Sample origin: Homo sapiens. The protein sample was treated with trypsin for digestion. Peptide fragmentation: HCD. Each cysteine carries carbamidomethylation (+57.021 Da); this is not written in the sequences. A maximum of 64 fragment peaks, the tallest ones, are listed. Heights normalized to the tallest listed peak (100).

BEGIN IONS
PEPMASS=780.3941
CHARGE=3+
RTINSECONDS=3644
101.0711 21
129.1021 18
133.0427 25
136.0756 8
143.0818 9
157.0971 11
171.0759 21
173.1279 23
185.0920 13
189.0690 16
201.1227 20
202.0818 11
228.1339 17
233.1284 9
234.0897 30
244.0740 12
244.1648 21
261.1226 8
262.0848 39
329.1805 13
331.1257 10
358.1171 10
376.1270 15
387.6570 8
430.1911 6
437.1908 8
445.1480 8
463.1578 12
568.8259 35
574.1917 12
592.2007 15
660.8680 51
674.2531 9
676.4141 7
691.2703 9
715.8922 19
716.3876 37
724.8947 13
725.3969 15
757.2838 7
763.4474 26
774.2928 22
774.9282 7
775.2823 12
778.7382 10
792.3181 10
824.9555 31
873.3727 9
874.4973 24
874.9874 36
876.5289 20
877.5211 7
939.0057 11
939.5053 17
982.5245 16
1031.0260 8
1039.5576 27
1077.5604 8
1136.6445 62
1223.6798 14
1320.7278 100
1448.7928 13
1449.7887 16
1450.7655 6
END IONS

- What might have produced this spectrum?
  * CTNSEVTVQPSPYLSYRLPK (confidence 99%)

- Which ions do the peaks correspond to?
  101.0711: immonium Q, 129.1021: y1-H2O, 133.0427: a1, 136.0756: immonium Y, 157.0971: PS-CO internal, 173.1279: VT-CO internal, 185.0920: PS internal, 201.1227: VT internal, 202.0818: NS internal, 228.1339: VQ internal, 233.1284: PY-CO internal, 234.0897: a2, 244.0740: b2-H2O, 244.1648: y2, 261.1226: PY internal, 262.0848: b2, 329.1805: TVQ internal, 331.1257: NSE internal, 358.1171: b3-H2O, 376.1270: b3, 430.1911: NSEV internal, 445.1480: b4-H2O, 463.1578: b4, 568.8259: y9^2, 574.1917: b5-H2O, 592.2007: b5, 660.8680: y11^2, 676.4141: y5, 691.2703: b6, 715.8922: y12-H2O^2, 716.3876: y12-NH3^2, 724.8947: y12^2, 725.3969: y12^2 iso1, 763.4474: y6, 775.2823: b7-NH3, 792.3181: b7, 824.9555: y14^2, 873.3727: b8-H2O, 874.4973: y15^2, 876.5289: y7, 939.0057: y16^2, 939.5053: y16^2 iso1, 982.5245: y17^2, 1031.0260: y18-NH3^2, 1039.5576: y18^2, 1136.6445: y9, 1223.6798: y10, 1320.7278: y11, 1448.7928: y12, 1449.7887: y12 iso1

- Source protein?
  Translation initiation factor eIF2 assembly protein (CDC123, O75794), residues 289 to 308.

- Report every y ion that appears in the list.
  y2, y5, y6, y7, y9, y10, y11, y12, y14, y15, y16, y17 and y18.

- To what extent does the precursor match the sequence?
  The deviation from the calculated m/z of 780.3949 is -1.0 ppm.